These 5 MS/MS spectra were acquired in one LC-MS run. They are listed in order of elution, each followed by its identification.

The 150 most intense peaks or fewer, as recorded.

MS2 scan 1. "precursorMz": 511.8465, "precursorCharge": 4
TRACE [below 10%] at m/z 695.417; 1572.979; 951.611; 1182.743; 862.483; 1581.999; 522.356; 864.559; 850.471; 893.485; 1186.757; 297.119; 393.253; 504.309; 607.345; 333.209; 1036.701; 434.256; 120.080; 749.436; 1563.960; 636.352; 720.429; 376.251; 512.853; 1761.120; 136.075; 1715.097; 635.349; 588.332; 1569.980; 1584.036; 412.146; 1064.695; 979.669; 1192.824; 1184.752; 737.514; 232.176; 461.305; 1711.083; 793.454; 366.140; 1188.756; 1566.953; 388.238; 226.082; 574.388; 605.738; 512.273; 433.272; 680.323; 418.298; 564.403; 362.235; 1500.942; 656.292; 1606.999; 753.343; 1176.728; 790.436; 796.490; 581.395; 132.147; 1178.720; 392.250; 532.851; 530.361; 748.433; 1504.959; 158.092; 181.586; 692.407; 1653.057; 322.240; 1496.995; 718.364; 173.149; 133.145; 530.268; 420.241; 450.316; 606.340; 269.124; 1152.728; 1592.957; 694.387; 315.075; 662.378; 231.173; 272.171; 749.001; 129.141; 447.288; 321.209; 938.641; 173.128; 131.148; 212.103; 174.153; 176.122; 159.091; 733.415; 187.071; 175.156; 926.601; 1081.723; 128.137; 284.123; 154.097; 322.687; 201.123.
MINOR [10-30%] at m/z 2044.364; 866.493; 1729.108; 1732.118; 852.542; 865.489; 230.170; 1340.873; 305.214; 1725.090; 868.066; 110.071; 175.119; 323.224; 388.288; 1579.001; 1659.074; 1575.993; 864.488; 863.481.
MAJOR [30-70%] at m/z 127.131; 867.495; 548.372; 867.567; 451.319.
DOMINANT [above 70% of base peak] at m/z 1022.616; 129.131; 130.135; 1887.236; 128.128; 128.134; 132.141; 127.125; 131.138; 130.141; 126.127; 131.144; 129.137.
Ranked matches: {"[TMTpro]-K[TMTpro]DVIK[TMTpro]PK[TMTpro]": 0.90}
Bonds covered: 6 of 6
Organism: Mus musculus
Observed mass: 2043.357 Da
Peak identities: 129.131: tag reporter; 130.135: tag reporter; 128.128: tag reporter; 128.134: tag reporter; 132.141: tag reporter; 127.125: tag reporter; 131.138: tag reporter; 130.141: tag reporter; 126.127: tag reporter; 131.144: tag reporter; 129.137: tag reporter; 127.131: tag reporter; 548.372: y2; 451.319: y1; 2044.364: precursor; 852.542: b2; 305.214: intact tag; 951.611: b3; 1036.701: a4; 1064.695: b4; 1192.824: y5; 737.514: b1; 132.147: tag reporter; 532.851: b4++; 530.361: y2-H2O; 1496.995: b5; 133.145: tag reporter; 749.001: b5++; 129.141: tag reporter; 131.148: tag reporter; 128.137: tag reporter

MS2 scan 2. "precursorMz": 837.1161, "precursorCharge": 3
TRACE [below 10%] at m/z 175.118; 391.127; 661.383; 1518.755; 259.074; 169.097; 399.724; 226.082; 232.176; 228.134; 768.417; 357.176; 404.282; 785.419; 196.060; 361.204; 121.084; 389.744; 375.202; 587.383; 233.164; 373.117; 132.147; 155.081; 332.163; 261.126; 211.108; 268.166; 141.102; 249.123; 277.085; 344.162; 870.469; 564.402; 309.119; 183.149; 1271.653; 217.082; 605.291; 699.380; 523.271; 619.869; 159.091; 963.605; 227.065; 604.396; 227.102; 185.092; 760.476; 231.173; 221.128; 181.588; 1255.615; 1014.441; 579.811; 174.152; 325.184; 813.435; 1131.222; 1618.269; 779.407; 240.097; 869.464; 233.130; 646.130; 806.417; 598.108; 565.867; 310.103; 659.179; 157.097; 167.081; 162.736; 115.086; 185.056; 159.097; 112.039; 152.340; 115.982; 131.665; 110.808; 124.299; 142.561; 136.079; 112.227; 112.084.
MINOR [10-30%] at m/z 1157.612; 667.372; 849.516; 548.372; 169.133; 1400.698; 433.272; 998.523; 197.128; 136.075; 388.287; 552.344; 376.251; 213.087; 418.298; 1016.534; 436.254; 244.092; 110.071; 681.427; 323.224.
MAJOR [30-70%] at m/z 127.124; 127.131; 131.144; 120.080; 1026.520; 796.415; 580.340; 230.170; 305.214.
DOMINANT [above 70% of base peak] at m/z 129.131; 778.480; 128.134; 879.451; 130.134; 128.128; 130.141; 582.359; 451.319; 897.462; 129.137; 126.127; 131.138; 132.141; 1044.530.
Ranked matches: {"[TMTpro]-AGFSETFLNEM[Oxidation]IAPVMK[TMTpro]": 0.99}
Bonds covered: 15 of 16
Organism: Mus musculus
Observed mass: 2508.326 Da
Peak identities: 129.131: tag reporter; 778.480: y4; 128.134: tag reporter; 879.451: b6-H2O; 130.134: tag reporter; 128.128: tag reporter; 130.141: tag reporter; 582.359: y2; 451.319: y1; 897.462: b6; 129.137: tag reporter; 126.127: tag reporter; 131.138: tag reporter; 132.141: tag reporter; 1044.530: b7; 127.124: tag reporter; 127.131: tag reporter; 131.144: tag reporter; 120.080: immonium F; 1026.520: b7-H2O; 796.415: b5; 580.340: b3; 305.214: intact tag; 1157.612: b8; 667.372: b4; 849.516: y5; 169.133: PV-CO internal; 1400.698: b10; 433.272: b2; 197.128: PV internal; 552.344: a3; 376.251: b1; 1016.534: a7; 244.092: NE internal; 681.427: y3; 391.127: NEM[Oxidation] internal; 259.074: EM[Oxidation]-H2O internal; 169.097: AP internal; 226.082: NE-H2O internal; 228.134: LN internal; 768.417: a5; 357.176: LNE internal; 121.084: immonium F isotope; 389.744: y4++; 375.202: FLN internal; 373.117: NEM[Oxidation]-H2O internal; 132.147: tag reporter; 332.163: M[Oxidation]IA internal; 261.126: M[Oxidation]I internal; 268.166: APV internal; 141.102: AP-CO internal; 249.123: TF internal; 277.085: EM[Oxidation] internal; 1271.653: b9; 217.082: SE internal; 221.128: TF-CO internal; 869.464: a6; 233.130: M[Oxidation]I-CO internal

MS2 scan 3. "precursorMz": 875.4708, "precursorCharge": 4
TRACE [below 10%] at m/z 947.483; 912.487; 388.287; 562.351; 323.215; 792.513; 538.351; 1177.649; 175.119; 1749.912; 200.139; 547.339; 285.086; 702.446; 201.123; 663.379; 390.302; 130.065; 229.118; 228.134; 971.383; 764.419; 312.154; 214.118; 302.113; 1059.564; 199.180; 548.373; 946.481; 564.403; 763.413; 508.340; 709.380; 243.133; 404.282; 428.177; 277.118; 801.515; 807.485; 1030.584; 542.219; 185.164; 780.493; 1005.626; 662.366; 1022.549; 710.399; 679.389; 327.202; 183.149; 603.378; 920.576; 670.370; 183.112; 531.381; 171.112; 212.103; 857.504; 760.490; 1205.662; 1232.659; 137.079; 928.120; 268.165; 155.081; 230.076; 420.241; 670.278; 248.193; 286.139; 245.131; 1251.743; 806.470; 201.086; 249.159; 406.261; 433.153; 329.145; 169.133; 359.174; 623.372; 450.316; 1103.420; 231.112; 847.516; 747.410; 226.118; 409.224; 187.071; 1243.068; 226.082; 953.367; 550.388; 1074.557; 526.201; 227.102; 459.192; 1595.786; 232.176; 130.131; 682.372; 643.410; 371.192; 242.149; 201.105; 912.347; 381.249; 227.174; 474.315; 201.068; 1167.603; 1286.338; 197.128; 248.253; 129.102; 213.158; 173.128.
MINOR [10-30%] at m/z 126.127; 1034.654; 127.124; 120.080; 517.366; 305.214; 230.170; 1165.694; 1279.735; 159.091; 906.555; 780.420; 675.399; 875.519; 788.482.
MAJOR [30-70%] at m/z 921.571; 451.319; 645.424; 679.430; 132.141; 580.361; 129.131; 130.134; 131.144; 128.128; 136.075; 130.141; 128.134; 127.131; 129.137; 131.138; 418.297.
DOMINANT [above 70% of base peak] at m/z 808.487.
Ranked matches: {"[TMTpro]-LVQYLLMNPTNDGGQWDMLVNIVEK[TMTpro]": 0.99}
Bonds covered: 14 of 24
Organism: Mus musculus
Observed mass: 3497.854 Da
Peak identities: 808.487: b4; 921.571: b5; 451.319: y1; 645.424: b3; 679.430: y3; 132.141: tag reporter; 580.361: y2; 129.131: tag reporter; 130.134: tag reporter; 131.144: tag reporter; 128.128: tag reporter; 136.075: immonium Y; 130.141: tag reporter; 128.134: tag reporter; 127.131: tag reporter; 129.137: tag reporter; 131.138: tag reporter; 418.297: b1; 126.127: tag reporter; 1034.654: b6; 127.124: tag reporter; 517.366: b2; 305.214: intact tag; 1165.694: b7; 1279.735: b8; 159.091: immonium W; 906.555: y5; 562.351: y2-H2O; 792.513: y4; 200.139: VQ-CO internal; 201.123: VE-CO internal; 390.302: a1; 229.118: VE internal; 228.134: VQ internal; 214.118: VN internal; 302.113: WD internal; 199.180: LL-CO internal; 428.177: PTND internal; 542.219: PTNDGG internal; 185.164: LV-CO internal; 780.493: a4; 1005.626: y6; 327.202: LVN internal; 212.103: NP internal; 137.079: immonium Y isotope; 230.076: ND internal; 245.131: LM internal; 1251.743: a8; 433.153: WDM internal; 359.174: LMN internal; 130.131: tag reporter; 227.174: LL internal; 213.158: LV internal

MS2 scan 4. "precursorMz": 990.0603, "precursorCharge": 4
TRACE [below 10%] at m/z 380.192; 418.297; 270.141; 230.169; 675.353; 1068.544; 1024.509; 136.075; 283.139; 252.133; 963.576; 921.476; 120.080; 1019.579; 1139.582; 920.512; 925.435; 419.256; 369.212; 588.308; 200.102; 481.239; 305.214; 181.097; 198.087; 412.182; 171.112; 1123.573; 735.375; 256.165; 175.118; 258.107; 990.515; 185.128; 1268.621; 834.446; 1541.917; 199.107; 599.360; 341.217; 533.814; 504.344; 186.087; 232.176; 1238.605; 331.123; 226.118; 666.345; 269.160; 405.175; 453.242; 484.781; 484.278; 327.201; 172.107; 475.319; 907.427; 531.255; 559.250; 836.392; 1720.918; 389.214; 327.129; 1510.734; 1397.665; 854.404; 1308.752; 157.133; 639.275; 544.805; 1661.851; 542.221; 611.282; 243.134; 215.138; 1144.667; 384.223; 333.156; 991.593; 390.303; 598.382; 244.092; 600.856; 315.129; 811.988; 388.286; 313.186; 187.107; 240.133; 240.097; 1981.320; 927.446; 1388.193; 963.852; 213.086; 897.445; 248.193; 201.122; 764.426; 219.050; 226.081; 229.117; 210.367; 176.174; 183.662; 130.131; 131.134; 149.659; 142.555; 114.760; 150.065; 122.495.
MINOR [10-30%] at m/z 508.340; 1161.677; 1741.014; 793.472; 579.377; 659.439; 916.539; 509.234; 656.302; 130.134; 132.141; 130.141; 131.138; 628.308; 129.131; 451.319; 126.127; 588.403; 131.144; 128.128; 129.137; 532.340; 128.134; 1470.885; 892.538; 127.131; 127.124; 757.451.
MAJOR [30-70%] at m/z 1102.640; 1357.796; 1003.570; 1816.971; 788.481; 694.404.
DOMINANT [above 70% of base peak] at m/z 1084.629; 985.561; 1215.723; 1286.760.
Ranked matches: {"[TMTpro]-LGLAEQSVLAALAQAVSLTPPGQEFPTAVVDAGK[TMTpro]": 0.99}
Bonds covered: 24 of 33
Organism: Mus musculus
Observed mass: 3956.212 Da
Peak identities: 1084.629: b8-H2O; 985.561: precursor-H2O++++; 1215.723: b9; 1286.760: b10; 1102.640: b8; 1357.796: b11; 1003.570: b7; 1816.971: y15; 788.481: b5; 694.404: y4; 508.340: y2; 1161.677: y9; 1741.014: b15; 793.472: y5; 579.377: y3; 659.439: b4; 916.539: b6; 509.234: PPGQE internal; 656.302: PPGQEF internal; 130.134: tag reporter; 132.141: tag reporter; 130.141: tag reporter; 131.138: tag reporter; 129.131: tag reporter; 451.319: y1; 126.127: tag reporter; 588.403: b3; 131.144: tag reporter; 128.128: tag reporter; 129.137: tag reporter; 128.134: tag reporter; 1470.885: b12; 892.538: y6; 127.131: tag reporter; 127.124: tag reporter; 380.192: PPGQ internal; 418.297: b1; 283.139: PGQ internal; 252.133: PPG internal; 963.576: y7; 120.080: immonium F; 369.212: PTAV internal; 200.102: AQ internal; 305.214: intact tag; 181.097: TP-H2O internal; 412.182: PGQE internal; 171.112: GL internal; 256.165: LAA internal; 258.107: EQ internal; 185.128: LA internal; 1541.917: b13; 199.107: TP internal; 186.087: GQ internal; 405.175: QEF internal; 327.201: AALA internal; 172.107: AQ-CO internal; 475.319: b2; 559.250: PGQEF internal; 1308.752: y10; 157.133: LA-CO internal; 215.138: LT internal; 384.223: ALAQ internal; 390.303: a1; 244.092: DAG internal; 315.129: GQE internal; 313.186: LAQ internal; 187.107: SV internal; 240.097: EQ-H2O internal; 201.122: SL internal; 130.131: tag reporter; 131.134: tag reporter

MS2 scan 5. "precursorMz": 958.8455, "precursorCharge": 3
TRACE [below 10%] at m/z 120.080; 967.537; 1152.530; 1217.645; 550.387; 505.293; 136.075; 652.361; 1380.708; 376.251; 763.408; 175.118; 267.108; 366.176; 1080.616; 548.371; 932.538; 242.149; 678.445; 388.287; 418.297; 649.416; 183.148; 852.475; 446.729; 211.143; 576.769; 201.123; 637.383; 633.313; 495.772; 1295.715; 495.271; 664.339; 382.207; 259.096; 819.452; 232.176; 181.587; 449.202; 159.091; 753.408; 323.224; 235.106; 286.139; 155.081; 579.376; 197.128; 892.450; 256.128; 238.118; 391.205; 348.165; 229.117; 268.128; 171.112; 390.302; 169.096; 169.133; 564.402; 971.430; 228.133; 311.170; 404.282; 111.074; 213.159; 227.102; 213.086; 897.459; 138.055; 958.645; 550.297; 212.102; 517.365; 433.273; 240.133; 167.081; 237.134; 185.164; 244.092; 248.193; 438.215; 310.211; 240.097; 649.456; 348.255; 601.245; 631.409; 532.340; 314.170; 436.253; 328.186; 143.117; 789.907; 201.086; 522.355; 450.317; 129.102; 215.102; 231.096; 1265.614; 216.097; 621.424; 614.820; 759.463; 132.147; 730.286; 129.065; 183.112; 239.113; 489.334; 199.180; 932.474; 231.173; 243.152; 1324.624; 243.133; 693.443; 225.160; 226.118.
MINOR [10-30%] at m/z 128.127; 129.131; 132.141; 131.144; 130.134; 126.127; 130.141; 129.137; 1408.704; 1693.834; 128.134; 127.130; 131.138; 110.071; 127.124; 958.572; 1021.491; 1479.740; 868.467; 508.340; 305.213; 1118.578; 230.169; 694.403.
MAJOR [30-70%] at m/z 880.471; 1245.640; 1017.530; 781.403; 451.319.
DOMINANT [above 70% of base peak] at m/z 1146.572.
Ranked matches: {"[TMTpro]-NMNVEEMLASEVLGDFLGAVK[TMTpro]": 0.90}
Bonds covered: 11 of 20
Organism: Mus musculus
Observed mass: 2873.515 Da
Peak identities: 451.319: y1; 128.127: tag reporter; 129.131: tag reporter; 132.141: tag reporter; 131.144: tag reporter; 130.134: tag reporter; 126.127: tag reporter; 130.141: tag reporter; 129.137: tag reporter; 128.134: tag reporter; 127.130: tag reporter; 131.138: tag reporter; 127.124: tag reporter; 1021.491: b6; 305.213: intact tag; 120.080: immonium F; 1152.530: b7; 550.387: y2; 763.408: b4; 678.445: y4; 664.339: b3; 892.450: b5; 550.297: b2; 1265.614: b8; 621.424: y3; 132.147: tag reporter
Likely interfering peptide: [TMTpro]-AEFEVHEVYAVDVLVSSGEGK[TMTpro], charge 3, m/z 958.18; its peaks: 505.293: b2; 508.340: y2; 637.383: y3; 652.361: b3; 694.403: y4; 781.403: b4; 868.467: y6; 880.471: b5; 967.537: y7; 1017.530: b6; 1080.616: y8; 1146.572: b7; 1245.640: b8; 1408.704: b9; 1479.740: b10; 1693.834: b12

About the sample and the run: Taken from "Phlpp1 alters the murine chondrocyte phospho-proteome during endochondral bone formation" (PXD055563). The sample is from Mus musculus. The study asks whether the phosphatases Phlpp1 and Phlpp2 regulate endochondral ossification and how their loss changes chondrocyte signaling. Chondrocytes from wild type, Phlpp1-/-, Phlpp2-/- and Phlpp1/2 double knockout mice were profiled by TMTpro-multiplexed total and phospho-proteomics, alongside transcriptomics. Conditions of this sample: material: chondrocytes; extract: total protein (unenriched); fraction: 09. Digestion protease: trypsin. Instrument: Orbitrap Fusion Lumos.